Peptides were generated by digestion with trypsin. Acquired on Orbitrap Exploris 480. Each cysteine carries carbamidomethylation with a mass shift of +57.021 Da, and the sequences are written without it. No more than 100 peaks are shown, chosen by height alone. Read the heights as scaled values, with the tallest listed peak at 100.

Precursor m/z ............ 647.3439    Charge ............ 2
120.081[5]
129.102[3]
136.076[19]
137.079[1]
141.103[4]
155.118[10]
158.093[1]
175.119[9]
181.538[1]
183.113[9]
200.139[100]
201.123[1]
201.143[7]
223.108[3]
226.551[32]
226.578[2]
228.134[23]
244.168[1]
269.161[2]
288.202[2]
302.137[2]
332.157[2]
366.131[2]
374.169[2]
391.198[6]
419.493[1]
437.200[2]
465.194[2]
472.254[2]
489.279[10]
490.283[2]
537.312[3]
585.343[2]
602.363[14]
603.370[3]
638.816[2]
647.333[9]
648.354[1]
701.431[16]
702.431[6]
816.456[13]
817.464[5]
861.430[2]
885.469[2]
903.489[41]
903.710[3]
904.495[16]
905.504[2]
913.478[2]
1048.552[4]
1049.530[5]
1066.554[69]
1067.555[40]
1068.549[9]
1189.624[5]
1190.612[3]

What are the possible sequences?
* NIYSDVLSNLR (99%)

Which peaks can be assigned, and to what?
136.076 -> Y immonium, 137.079 -> Y immonium+i, 158.093 -> y1-NH3, 175.119 -> y1, 183.113 -> int. LS-H2O, 200.139 -> a2, 201.123 -> int. LS, 201.143 -> a2+i, 228.134 -> b2, 288.202 -> y2, 302.137 -> int. SDV, 366.131 -> int. YSD, 374.169 -> b3-NH3, 391.198 -> b3, 472.254 -> y4-NH3, 489.279 -> y4, 490.283 -> y4+i, 602.363 -> y5, 603.370 -> y5+i, 701.431 -> y6, 702.431 -> y6+i, 816.456 -> y7, 817.464 -> y7+i, 903.489 -> y8, 904.495 -> y8+i, 905.504 -> y8+2i, 1048.552 -> y9-H2O, 1049.530 -> y9-NH3, 1066.554 -> y9, 1067.555 -> y9+i, 1068.549 -> y9+2i

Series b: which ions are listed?
b2 and b3.

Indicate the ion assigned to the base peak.
m/z 200.139 is labelled a2, which refers to the first 2 residues (NI), charge 1+, minus CO.